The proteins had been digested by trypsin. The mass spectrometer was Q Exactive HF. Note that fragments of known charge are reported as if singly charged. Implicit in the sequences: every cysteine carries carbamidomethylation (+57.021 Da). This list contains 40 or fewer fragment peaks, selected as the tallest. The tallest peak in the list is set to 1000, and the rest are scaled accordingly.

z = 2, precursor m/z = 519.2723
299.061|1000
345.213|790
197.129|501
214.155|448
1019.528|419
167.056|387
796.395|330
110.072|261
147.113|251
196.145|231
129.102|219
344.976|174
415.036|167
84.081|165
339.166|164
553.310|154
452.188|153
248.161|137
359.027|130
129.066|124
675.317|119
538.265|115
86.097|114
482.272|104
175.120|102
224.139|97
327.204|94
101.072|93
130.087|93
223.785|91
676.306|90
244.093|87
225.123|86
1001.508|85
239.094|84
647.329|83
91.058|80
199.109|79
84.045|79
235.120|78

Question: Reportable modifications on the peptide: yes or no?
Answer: No, none.

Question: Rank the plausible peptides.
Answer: QINEAHPTK
Probability correct: 0.99

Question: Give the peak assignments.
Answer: 84.045 Imm-E-H2O, 84.081 Imm-K-NH3, 86.097 Imm-L/I, 101.072 a1, 110.072 Imm-H, 129.102 y1-H2O, 130.087 y1-NH3, 147.113 y1, 199.109 int. PT, 214.155 a2, 224.139 b2-H2O, 225.123 b2-NH3, 235.120 int. HP, 244.093 int. NE, 248.161 y2, 327.204 y3-H2O, 339.166 b3-NH3, 345.213 y3, 452.188 int. NEAH, 482.272 y4, 538.265 b5-H2O, 553.310 y5, 675.317 b6-H2O, 676.306 b6-NH3, 796.395 y7

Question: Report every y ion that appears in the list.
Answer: y1, y2, y3, y4, y5 and y7.

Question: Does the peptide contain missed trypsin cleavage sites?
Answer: No missed cleavages.

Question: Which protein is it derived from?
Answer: Large ribosomal subunit protein eL20A (RPL20A, P0CX23, Saccharomyces cerevisiae), residues 63 to 71.

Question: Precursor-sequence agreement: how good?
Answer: Compared with the calculated m/z (519.2724), the error amounts to -0.1 ppm.